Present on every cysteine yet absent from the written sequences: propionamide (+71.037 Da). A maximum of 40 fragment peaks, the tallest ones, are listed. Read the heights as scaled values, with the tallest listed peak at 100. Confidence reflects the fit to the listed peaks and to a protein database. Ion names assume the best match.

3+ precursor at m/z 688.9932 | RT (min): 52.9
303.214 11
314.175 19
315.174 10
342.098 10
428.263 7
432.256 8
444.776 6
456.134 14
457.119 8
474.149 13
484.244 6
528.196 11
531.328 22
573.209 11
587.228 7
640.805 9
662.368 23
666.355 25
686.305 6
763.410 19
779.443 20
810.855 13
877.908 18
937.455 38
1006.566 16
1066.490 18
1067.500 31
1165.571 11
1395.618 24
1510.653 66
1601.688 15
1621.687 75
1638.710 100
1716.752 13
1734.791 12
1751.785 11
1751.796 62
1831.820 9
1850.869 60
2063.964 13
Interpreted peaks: 303.214 [y2 +KR], 432.256 [y3 +E], 531.328 [y4 +V], 662.368 [y5 +M], 763.410 [y6 +T], 937.455 [y7 +C], 1066.490 [y8 +E], 1165.571 [y9 +V], 640.805 [y10++ +D], 1395.618 [y11 +D], 1510.653 [y12 +D], 1638.710 [y13 +Q], 1751.796 [y14 +I], 1850.869 [y15 +V], 314.175 [b3 +DVV], 1621.687 [y13-NH3], 810.855 [y13-H2O++], 1734.791 [y14-NH3], 474.149 [int(QDDD)]
Best match: DVVIQDDDVECTMVEKR
Confidence: 99%
Modifications: only the fixed ones; Cleavages seen: 14 of 16; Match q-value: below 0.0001; Precursor neutral mass: 2063.958 Da; Residues whose order the peaks leave open: D1-V2, K16-R17

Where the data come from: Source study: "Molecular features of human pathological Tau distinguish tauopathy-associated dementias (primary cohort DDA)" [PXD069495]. The sample analysed here came from Homo sapiens. Recorded for this sample: material: cerebral cortex; clinical group: chronic traumatic encephalopathy; extract: sarkosyl-insoluble fraction. The peptides result from digestion with trypsin. These spectra were measured on timsTOF Pro.